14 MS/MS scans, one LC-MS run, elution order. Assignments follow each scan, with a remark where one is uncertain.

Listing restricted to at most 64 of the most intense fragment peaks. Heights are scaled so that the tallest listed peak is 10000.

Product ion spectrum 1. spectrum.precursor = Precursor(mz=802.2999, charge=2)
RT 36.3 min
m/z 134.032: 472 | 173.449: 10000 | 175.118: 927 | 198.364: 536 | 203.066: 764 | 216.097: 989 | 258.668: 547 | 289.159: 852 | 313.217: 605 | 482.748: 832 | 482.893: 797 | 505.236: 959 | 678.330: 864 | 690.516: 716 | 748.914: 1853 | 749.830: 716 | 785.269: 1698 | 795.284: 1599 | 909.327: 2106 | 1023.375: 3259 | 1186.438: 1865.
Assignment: SDTNYNNC[+58.0055]ESENR - good, 90%
Source protein: DUF4489 domain-containing protein (ABID13_000808, A0A3E2VBS2); Measured neutral mass: 1602.585 Da
Ion assignments: {"y8": 1023.375, "y7": 909.327, "y9": 1186.438, "y6": 795.284, "y4": 505.236, "y1": 175.118, "y2": 289.159, "b2": 203.066}

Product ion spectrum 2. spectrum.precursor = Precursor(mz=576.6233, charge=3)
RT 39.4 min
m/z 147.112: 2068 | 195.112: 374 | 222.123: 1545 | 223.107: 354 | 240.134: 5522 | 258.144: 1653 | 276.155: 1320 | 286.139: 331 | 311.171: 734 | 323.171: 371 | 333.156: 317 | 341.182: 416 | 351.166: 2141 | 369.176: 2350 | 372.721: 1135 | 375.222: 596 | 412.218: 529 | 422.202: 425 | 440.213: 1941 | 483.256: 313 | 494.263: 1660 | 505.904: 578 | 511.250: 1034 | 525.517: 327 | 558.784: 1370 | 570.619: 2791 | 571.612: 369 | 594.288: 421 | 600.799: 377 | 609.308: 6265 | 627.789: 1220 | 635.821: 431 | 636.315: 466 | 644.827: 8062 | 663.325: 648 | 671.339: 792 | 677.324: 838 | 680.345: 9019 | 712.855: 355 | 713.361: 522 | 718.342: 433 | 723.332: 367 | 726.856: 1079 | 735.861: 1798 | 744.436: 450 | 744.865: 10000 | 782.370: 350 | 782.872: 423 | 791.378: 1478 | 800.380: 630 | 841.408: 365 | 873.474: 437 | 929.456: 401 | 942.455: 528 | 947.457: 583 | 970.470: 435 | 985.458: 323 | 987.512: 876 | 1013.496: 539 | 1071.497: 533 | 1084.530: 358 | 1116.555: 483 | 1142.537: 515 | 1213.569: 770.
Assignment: (-17.03)-QKEAATENENRVVEK - firm, 99%
Modified residues: cyclisation to pyroglutamate on the N-terminus; Error: -0.3 ppm; Source protein: Trigger factor (tig, C0D191); Measured neutral mass: 1726.848 Da
Ion assignments: {"y13(2+)": 744.865, "y12(2+)": 680.345, "y11(2+)": 644.827, "y10(2+)": 609.308, "b2": 240.134, "p-H2O(3+)": 570.619, "b3": 369.176, "b3-H2O": 351.166, "y1": 147.112, "b4": 440.213, "y13-H2O(2+)": 735.861, "y8(2+)": 494.263, "y2-H2O": 258.144, "b2-H2O": 222.123, "b14(2+)": 791.378, "y9(2+)": 558.784, "y2": 276.155, "b11(2+)": 627.789, "y6(2+)": 372.721, "b13(2+)": 726.856, "b5": 511.250, "y8": 987.512, "b12(2+)": 677.324, "y12-H2O(2+)": 671.339, "y3": 375.222, "a4": 412.218, "y9": 1116.555, "y11-NH3(2+)": 636.315, "y6": 744.436, "y7": 873.474, "b13-NH3(2+)": 718.342, "y11-H2O(2+)": 635.821, "b4-H2O": 422.202, "b14-H2O(2+) iso1": 782.872, "b6-H2O": 594.288, "a3": 341.182, "y10-NH3(2+)": 600.799, "b7-H2O": 723.332, "b2-NH3": 223.107, "b14-H2O(2+)": 782.370, "a5": 483.256}

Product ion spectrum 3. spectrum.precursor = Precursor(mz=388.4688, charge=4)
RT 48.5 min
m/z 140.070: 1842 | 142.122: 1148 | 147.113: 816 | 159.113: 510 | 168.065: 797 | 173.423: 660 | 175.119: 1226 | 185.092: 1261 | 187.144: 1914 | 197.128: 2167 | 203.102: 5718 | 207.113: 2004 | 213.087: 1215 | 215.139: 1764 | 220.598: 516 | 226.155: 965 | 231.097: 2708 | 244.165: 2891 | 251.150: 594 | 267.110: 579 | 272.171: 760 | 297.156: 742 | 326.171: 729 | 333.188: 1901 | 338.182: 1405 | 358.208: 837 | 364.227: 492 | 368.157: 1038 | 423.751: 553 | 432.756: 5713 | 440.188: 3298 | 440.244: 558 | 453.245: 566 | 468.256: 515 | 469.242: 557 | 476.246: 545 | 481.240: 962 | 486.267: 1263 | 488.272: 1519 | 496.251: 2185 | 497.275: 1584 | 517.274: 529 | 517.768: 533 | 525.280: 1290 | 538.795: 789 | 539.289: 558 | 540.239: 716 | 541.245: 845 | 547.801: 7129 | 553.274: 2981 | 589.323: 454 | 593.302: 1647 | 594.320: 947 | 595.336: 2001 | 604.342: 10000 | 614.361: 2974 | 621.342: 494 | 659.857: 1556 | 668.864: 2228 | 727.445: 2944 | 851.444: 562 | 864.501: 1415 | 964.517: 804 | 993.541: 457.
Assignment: ITELTEHLKQNPK - firm, 99%
Modified residues: none; Error: -0.2 ppm; Measured neutral mass: 1549.846 Da
Ion assignments: {"y10(2+)": 604.342, "y9(2+)": 547.801, "int TE-CO": 203.102, "y7(2+)": 432.756, "y5": 614.361, "y6": 727.445, "y2": 244.165, "int TE": 231.097, "y11(2+)": 668.864, "b2-H2O": 197.128, "y10-H2O(2+)": 595.336, "a2": 187.144, "b2": 215.139, "y8(2+)": 497.275, "y11-H2O(2+)": 659.857, "y8-H2O(2+)": 488.272, "y7": 864.501, "y4": 486.267, "int TE-H2O": 213.087, "int TEH": 368.157, "y2-H2O": 226.155, "int LTEH": 481.240, "y3": 358.208, "y1": 147.113, "y9-H2O(2+)": 538.795, "b3-H2O": 326.171, "int HL": 251.150, "int EH": 267.110, "y9-NH3(2+)": 539.289, "y4-NH3": 469.242, "y4-H2O": 468.256, "y6(2+)": 364.227, "y8": 993.541}

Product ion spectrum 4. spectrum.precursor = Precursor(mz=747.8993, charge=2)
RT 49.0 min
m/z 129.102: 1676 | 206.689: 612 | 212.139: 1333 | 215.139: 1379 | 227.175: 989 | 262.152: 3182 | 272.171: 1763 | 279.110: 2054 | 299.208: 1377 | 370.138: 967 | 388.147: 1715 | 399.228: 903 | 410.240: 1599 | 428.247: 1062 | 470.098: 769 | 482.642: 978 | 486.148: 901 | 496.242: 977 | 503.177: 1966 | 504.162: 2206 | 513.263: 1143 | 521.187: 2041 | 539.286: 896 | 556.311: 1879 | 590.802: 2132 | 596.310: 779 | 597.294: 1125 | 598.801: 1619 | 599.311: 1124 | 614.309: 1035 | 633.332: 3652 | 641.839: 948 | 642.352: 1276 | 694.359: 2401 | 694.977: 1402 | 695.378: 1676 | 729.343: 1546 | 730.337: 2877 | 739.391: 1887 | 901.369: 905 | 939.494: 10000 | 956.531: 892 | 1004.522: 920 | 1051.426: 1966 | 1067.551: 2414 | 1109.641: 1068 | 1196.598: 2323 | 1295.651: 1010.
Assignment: KAVEQPEAEAAVPR - good, 90%
Modified residues: none; Error: +0.2 ppm; Source protein: Diguanylate cyclase (GGDEF) domain protein (CLOSTASPAR_02743, C0D0F7); Measured neutral mass: 1493.784 Da
Ion assignments: {"y9": 939.494, "y10": 1067.551, "y11": 1196.598, "p-NH3(2+)": 739.391, "b5": 556.311, "y2": 272.171, "y7-H2O": 695.378, "y11(2+)": 598.801, "b4-H2O": 410.240, "b3": 299.208, "y6": 642.352, "b4": 428.247, "y12": 1295.651, "b5-NH3": 539.286}

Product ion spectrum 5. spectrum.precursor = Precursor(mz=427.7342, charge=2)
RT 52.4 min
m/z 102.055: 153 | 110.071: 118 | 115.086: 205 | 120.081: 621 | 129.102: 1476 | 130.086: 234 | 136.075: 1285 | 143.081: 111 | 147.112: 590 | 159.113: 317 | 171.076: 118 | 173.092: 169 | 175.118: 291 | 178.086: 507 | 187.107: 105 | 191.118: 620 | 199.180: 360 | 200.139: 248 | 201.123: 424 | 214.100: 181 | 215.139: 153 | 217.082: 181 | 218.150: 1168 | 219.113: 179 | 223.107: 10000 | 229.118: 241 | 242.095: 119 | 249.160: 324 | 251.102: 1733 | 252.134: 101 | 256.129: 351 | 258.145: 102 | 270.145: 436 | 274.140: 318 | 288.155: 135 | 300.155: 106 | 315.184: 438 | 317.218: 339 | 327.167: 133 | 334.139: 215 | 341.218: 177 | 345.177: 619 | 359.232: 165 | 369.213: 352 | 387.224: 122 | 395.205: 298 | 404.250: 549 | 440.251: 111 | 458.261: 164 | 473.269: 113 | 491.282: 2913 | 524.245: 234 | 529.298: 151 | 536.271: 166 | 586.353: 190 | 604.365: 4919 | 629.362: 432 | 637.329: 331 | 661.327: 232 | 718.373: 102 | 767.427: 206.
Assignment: SYISSVAK - firm, 99%
Modified residues: none; Error: -0.8 ppm; Measured neutral mass: 853.454 Da
Ion assignments: {"a2": 223.107, "y6": 604.365, "y5": 491.282, "b2": 251.102, "y1-H2O": 129.102, "immonium Y": 136.075, "y2": 218.150, "int SSVA": 345.177, "y1": 147.112, "y4": 404.250, "int ISS-H2O": 270.145, "y2-NH3": 201.123, "int SSV-H2O": 256.129, "y3": 317.218, "int SSV": 274.140, "int SV-CO": 159.113, "y2-H2O": 200.139, "y1-NH3": 130.086, "y7": 767.427, "y6-H2O": 586.353, "int ISS": 288.155, "y4-NH3": 387.224, "y5-H2O": 473.269, "int SV": 187.107, "int SVA": 258.145}

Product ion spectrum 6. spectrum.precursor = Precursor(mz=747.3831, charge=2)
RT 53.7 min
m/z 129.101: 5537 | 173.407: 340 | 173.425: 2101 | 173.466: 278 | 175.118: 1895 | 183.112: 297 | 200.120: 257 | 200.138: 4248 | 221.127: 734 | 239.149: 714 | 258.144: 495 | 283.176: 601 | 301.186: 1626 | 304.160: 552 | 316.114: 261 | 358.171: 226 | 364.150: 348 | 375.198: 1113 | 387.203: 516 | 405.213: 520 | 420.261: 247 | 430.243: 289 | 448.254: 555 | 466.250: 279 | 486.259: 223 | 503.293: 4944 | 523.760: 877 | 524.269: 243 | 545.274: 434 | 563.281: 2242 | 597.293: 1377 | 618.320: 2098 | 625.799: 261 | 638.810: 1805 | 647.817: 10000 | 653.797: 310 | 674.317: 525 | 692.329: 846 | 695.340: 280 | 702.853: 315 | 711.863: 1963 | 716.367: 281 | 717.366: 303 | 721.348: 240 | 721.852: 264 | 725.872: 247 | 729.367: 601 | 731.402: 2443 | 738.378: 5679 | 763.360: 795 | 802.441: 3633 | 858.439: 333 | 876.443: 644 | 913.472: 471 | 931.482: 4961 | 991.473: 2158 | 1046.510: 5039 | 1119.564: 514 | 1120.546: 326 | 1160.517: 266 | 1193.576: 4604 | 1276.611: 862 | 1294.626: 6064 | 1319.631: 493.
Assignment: AKTFDEALDKAER - firm, 99%
Modified residues: none; Error: -0.4 ppm; Measured neutral mass: 1492.752 Da
Ion assignments: {"y11(2+)": 647.817, "y11": 1294.626, "p-H2O(2+)": 738.378, "y9": 1046.510, "y8": 931.482, "y4": 503.293, "y10": 1193.576, "b2": 200.138, "y7": 802.441, "y6": 731.402, "b5": 563.281, "b9": 991.473, "y5": 618.320, "y12(2+)": 711.863, "y1": 175.118, "y11-H2O(2+)": 638.810, "b3": 301.186, "y10(2+)": 597.293, "y3": 375.198, "y9(2+)": 523.760, "y11-H2O": 1276.611, "b6": 692.329, "b7": 763.360, "b8": 876.443, "b3-H2O": 283.176, "b4": 448.254, "y2": 304.160, "b6-H2O": 674.317, "b10": 1119.564, "b12": 1319.631, "y8-H2O": 913.472, "b5-H2O": 545.274, "int TFD": 364.150, "b8-H2O": 858.439, "y12-H2O(2+)": 702.853, "b2-NH3": 183.112, "b4-H2O": 430.243, "y8(2+)": 466.250, "int DEA": 316.114, "a4": 420.261, "y3-NH3": 358.171}

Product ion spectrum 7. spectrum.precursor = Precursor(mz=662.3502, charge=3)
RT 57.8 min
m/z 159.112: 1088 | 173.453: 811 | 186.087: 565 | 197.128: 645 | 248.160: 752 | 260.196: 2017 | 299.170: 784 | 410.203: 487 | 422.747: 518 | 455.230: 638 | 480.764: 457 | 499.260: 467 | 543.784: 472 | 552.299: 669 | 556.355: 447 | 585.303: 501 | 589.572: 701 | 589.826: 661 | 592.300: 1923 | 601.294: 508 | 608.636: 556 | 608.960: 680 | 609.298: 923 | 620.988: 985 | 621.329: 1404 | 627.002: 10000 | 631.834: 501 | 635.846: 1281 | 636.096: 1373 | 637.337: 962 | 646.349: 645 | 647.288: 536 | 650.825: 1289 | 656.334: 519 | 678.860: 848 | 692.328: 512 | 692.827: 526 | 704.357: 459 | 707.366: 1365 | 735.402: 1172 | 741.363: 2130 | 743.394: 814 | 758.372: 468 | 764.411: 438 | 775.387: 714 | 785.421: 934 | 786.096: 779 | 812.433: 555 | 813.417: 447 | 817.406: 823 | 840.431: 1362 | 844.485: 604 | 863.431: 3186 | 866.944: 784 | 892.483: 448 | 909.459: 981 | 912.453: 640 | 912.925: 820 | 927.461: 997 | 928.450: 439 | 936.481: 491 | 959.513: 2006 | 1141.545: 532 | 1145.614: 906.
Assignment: RNVEQGGVSVDGNAVKDIK - good, 90%
Modified residues: none; Error: -2.5 ppm; Source protein: Tyrosine--tRNA ligase (tyrS, A0A3E2VIU5); Measured neutral mass: 1984.029 Da
Ion assignments: {"b17(2+)": 863.431, "b7": 741.363, "y2": 260.196, "y9": 959.513, "b8": 840.431, "b9": 927.461, "b9-H2O": 909.459, "y11": 1145.614, "b9-H2O(2+)": 455.230, "y8": 844.485, "a8": 812.433, "b14(2+) iso1": 692.827, "y8(2+)": 422.747, "b14(2+)": 692.328, "b4": 499.260}

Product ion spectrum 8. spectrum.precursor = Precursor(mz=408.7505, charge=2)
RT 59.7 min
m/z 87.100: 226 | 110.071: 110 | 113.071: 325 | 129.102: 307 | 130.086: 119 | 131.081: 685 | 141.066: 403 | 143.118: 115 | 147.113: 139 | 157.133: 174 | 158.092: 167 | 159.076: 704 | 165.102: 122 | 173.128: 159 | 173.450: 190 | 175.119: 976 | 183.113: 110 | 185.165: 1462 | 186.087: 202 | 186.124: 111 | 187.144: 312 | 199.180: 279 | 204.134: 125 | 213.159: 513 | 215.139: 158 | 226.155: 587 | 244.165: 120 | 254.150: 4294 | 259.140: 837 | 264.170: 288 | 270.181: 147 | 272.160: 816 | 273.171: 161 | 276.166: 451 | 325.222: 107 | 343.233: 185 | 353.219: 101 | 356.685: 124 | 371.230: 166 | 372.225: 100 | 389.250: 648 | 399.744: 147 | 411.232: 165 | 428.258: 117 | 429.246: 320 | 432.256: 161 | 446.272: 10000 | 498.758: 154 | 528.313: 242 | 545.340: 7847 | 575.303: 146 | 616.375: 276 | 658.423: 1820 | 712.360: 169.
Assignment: GTIVGLTR - tentative, 50%; else GTIVGITR - tentative, 50%
Measured neutral mass: 815.486 Da
Ion assignments (top candidate): {"y4": 446.272, "y5": 545.340, "b3-H2O": 254.150, "y6": 658.423, "int IV-CO": 185.165, "y1": 175.119, "y2-NH3": 259.140, "b3": 272.160, "b2": 159.076, "a2": 131.081, "y3": 389.250, "int IV": 213.159, "y2": 276.166, "b2-H2O": 141.066, "y4-NH3": 429.246, "int TI-CO": 187.144, "y5-H2O(2+)": 264.170, "y5-NH3": 528.313, "a4": 343.233, "y1-NH3": 158.092, "b4": 371.230, "y5(2+)": 273.171, "int TI": 215.139, "p-H2O(2+)": 399.744, "int IVG": 270.181, "a3": 244.165, "y4-H2O": 428.258, "b4-H2O": 353.219, "y3-NH3": 372.225}

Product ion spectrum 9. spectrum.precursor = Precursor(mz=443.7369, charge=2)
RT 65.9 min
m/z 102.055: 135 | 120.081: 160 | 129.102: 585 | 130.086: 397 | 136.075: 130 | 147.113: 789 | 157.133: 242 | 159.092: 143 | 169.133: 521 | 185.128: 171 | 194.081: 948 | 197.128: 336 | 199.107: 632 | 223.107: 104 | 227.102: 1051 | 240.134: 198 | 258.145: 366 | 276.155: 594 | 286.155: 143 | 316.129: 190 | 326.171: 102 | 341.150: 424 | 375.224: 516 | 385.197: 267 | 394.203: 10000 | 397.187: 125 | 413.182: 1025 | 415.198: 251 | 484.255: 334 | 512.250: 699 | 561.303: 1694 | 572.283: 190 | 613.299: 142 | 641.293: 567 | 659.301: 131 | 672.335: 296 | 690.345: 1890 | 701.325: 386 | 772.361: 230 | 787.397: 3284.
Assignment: VPEWVEK - firm, 99%
Modified residues: none; Error: -0.4 ppm; Measured neutral mass: 885.459 Da
Ion assignments: {"y6(2+)": 394.203, "y6": 787.397, "y5": 690.345, "y4": 561.303, "int PE": 227.102, "int PEW": 413.182, "y1": 147.113, "b4": 512.250, "int PE-CO": 199.107, "y2": 276.155, "y1-H2O": 129.102, "int PEWVE": 641.293, "a2": 169.133, "y3": 375.224, "y1-NH3": 130.086, "y2-H2O": 258.145, "b2": 197.128, "a4": 484.255, "y5-H2O": 672.335, "y6-H2O(2+)": 385.197, "int EWV": 415.198, "int EW": 316.129, "immonium W": 159.092, "int WV": 286.155, "immonium E": 102.055, "int EWV-H2O": 397.187, "b3": 326.171}

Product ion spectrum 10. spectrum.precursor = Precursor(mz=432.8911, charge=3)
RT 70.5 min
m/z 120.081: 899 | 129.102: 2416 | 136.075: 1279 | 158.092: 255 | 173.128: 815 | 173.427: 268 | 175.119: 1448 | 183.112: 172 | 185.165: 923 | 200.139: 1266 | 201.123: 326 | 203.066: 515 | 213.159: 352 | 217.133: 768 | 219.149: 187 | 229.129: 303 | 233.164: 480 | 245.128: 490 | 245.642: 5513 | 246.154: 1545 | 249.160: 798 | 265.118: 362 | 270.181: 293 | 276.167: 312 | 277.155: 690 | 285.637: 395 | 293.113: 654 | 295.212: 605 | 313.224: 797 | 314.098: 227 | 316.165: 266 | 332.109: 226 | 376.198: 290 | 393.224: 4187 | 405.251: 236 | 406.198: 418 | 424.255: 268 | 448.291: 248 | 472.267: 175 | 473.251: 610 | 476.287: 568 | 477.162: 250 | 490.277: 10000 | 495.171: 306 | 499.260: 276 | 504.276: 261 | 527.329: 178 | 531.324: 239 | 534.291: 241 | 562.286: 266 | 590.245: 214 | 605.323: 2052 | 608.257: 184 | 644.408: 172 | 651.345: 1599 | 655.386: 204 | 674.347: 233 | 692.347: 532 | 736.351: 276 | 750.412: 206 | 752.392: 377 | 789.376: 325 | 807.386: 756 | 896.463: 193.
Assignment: AKIYESDPFAR - firm, 99%
Modified residues: none; Error: +0.4 ppm; Measured neutral mass: 1295.651 Da
Ion assignments: {"y4": 490.277, "y4(2+)": 245.642, "y3": 393.224, "b5": 605.323, "y2": 246.154, "y1": 175.119, "immonium Y": 136.075, "b2": 200.139, "immonium F": 120.081, "int IY-CO": 249.160, "b3": 313.224, "int PF-CO": 217.133, "b7": 807.386, "int IY": 277.155, "int YE": 293.113, "y4-NH3": 473.251, "b3-H2O": 295.212, "b4": 476.287, "int SD": 203.066, "int PF": 245.128, "int IYE": 406.198, "int YE-CO": 265.118, "b7-H2O": 789.376, "int YESD": 495.171, "y2-NH3": 229.129, "y3-NH3": 376.198, "int PFA": 316.165, "y1-NH3": 158.092, "a4": 448.291, "int KIYE": 534.291, "int KIY": 405.251, "b6-H2O": 674.347, "int ESD-H2O": 314.098, "int ESD": 332.109, "y4-H2O": 472.267, "b2-NH3": 183.112}

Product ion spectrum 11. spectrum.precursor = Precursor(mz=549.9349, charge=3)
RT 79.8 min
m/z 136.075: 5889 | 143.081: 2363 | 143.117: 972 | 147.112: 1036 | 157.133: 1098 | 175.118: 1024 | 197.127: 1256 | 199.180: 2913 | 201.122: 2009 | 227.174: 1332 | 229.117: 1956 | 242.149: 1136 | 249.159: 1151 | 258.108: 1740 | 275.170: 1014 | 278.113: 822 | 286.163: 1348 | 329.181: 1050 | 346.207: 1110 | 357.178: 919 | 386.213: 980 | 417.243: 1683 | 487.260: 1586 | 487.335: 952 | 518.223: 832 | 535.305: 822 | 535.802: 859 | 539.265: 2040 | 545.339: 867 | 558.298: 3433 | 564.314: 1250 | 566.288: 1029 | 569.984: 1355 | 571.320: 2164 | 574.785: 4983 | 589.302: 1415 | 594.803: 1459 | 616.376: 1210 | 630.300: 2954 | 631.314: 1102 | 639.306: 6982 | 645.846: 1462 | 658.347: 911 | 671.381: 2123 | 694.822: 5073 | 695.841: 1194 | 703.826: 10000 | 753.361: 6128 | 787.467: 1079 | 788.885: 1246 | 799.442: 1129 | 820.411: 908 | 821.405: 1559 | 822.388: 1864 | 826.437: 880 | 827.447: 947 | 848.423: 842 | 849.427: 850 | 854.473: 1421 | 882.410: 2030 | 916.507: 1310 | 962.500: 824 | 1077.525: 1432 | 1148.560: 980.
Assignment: AAVEEAC[+58.0055]EELKAAGAK - good, 90%
Measured neutral mass: 1646.783 Da
Ion assignments: {"y13(2+)": 703.826, "y12(2+)": 639.306, "y14(2+)": 753.361, "y13-H2O(2+)": 694.822, "y11(2+)": 574.785, "y12-H2O(2+)": 630.300, "b2": 143.081, "y10(2+)": 539.265, "y2-NH3": 201.122, "int VE": 229.117, "y5": 417.243, "y10": 1077.525, "y9": 916.507, "y15(2+)": 788.885, "b3": 242.149, "y4": 346.207, "y8": 787.467, "y4-NH3": 329.181, "y1": 147.112, "y3": 275.170, "y11": 1148.560, "y6": 545.339}

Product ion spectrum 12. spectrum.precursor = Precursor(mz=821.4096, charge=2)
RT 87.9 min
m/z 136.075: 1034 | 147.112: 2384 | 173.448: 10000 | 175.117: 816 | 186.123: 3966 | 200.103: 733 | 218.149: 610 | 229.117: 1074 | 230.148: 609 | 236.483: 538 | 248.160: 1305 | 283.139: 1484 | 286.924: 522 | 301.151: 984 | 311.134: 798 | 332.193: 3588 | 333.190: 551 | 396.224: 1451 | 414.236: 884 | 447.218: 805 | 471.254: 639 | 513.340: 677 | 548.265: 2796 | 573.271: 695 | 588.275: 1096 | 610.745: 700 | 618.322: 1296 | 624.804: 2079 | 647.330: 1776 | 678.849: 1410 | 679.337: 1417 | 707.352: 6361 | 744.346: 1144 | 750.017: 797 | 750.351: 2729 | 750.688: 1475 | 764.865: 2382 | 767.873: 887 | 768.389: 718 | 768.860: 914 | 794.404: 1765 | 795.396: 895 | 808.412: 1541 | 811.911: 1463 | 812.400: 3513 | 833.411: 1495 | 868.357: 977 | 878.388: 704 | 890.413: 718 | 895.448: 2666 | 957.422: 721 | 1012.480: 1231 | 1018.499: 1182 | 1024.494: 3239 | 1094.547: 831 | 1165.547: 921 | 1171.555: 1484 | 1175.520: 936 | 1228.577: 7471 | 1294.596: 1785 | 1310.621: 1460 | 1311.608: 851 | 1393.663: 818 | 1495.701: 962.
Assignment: LDGKGFETFVTDGQK - firm, 99%
Modified residues: none; Error: +0.0 ppm; Measured neutral mass: 1640.805 Da
Ion assignments: {"y11": 1228.577, "y13(2+)": 707.352, "int GK": 186.123, "y3": 332.193, "p-H2O(2+)": 812.400, "y9": 1024.494, "y5": 548.265, "y8": 895.448, "y1": 147.112, "y14(2+)": 764.865, "y6": 647.330, "y7": 794.404, "y10": 1171.555, "b12": 1310.621, "b4-H2O": 396.224, "b6": 618.322, "b2": 229.117, "int DGK": 301.151, "b14": 1495.701, "b4": 414.236, "b10": 1094.547, "y4": 447.218, "b5": 471.254, "int KGF": 333.190}

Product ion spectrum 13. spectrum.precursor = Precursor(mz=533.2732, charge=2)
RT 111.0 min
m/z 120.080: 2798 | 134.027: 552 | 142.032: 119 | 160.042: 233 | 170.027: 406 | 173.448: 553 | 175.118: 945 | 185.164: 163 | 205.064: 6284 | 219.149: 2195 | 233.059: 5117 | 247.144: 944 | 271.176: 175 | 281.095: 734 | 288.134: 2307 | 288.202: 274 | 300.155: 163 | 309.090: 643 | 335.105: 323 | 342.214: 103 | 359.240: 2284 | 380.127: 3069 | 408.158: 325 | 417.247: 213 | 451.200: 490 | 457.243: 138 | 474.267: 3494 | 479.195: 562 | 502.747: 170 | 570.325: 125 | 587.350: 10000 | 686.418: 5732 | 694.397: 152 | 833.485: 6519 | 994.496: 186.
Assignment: AC[+58.0055]FVLDAIR - good, 90%
Source protein: Large ribosomal subunit protein uL22 (rplV, A0A3E2V8W1); Measured neutral mass: 1064.532 Da
Ion assignments: {"y5": 587.350, "y7": 833.485, "a2": 205.064, "y6": 686.418, "b2": 233.059, "y4": 474.267, "b3": 380.127, "immonium F": 120.080, "y3": 359.240, "int FV-CO": 219.149, "y1": 175.118, "int FV": 247.144, "int C[+58.0055]F-CO": 281.095, "int C[+58.0055]F": 309.090, "b4": 479.195, "a4": 451.200, "int C[+58.0055]FV": 408.158, "y2": 288.202, "y7(2+)": 417.247, "y8": 994.496, "y2-NH3": 271.176, "int LDA": 300.155, "y4-NH3": 457.243, "y5-NH3": 570.325, "y3-NH3": 342.214}

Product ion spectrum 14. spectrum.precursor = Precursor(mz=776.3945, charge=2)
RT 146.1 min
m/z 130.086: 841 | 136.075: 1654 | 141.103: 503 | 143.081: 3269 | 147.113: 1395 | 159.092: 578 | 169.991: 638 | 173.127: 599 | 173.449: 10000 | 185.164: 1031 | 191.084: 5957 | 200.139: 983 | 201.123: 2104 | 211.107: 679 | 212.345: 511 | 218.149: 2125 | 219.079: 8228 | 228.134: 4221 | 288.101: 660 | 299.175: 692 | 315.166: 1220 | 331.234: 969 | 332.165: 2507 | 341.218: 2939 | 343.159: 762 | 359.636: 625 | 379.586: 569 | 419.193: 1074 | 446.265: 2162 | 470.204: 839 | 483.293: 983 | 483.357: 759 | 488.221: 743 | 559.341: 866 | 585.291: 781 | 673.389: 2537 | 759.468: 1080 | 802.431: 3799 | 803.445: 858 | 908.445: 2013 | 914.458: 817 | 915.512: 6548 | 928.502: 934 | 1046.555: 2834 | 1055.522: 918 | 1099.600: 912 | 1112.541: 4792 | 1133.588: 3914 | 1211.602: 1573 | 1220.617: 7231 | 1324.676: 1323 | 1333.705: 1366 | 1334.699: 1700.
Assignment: SMLSSMLENLDIAK - firm, 99%
Modified residues: none; Error: +3.9 ppm; Source protein: Hydrolyase, tartrate alpha subunit/fumarate domain protein, Fe-S type (CLOSTASPAR_01200, C0CW46); Measured neutral mass: 1550.774 Da
Ion assignments: {"b2": 219.079, "y11": 1220.617, "y8": 915.512, "a2": 191.084, "int NL": 228.134, "y10": 1133.588, "y7": 802.431, "y9": 1046.555, "y6": 673.389, "b3": 332.165, "y4": 446.265, "y2": 218.149, "y2-NH3": 201.123, "y12 iso1": 1334.699, "y1": 147.113, "y12": 1333.705, "b4": 419.193, "y2-H2O": 200.139, "y3": 331.234, "y5": 559.341, "y1-NH3": 130.086, "int NLD": 343.159, "b5-H2O": 488.221}

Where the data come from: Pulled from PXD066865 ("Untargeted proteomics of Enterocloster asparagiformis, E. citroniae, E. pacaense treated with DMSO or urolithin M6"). The sample: material: cell lysate; treatment: vehicle (DMSO); time: 4 h. The proteins underwent trypsin digestion. Instrument: Orbitrap Fusion.